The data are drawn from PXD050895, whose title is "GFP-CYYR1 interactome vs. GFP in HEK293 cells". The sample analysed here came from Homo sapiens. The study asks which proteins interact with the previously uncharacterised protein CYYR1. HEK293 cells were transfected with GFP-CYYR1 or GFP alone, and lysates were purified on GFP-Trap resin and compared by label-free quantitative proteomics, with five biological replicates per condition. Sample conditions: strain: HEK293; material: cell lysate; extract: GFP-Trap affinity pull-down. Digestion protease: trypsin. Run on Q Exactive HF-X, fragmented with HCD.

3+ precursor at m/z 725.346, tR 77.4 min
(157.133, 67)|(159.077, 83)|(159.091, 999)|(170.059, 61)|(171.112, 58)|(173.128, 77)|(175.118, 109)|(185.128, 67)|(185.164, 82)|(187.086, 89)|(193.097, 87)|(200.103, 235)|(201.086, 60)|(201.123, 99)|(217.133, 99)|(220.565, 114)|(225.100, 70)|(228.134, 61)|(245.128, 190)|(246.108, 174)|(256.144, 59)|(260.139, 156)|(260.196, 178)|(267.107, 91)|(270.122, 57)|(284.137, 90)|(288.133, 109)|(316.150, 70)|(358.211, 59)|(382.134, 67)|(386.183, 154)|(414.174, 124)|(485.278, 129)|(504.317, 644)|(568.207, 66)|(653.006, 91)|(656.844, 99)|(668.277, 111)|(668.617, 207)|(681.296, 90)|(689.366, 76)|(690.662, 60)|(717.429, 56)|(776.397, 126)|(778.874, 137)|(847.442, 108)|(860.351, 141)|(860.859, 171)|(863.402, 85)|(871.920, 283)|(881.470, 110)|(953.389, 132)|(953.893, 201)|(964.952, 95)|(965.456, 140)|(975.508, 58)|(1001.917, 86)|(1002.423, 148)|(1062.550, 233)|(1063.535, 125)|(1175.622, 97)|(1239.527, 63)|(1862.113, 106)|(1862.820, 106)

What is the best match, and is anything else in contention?
  SGTWWDEHLSEENVPFIK (99%)

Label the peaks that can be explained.
m/z 159.091: imm W
m/z 246.108: b3
m/z 260.196: y2
m/z 358.211: internal PFI
m/z 382.134: internal DEH
m/z 414.174: b4-H2O
m/z 504.317: y4
m/z 656.844: y11++
m/z 717.429: y6
m/z 778.874: y13++
m/z 863.402: y14-NH3++
m/z 871.920: y14++
m/z 964.952: y15++
m/z 965.456: y15++ isotope
m/z 975.508: y8
m/z 1062.550: y9
m/z 1175.622: y10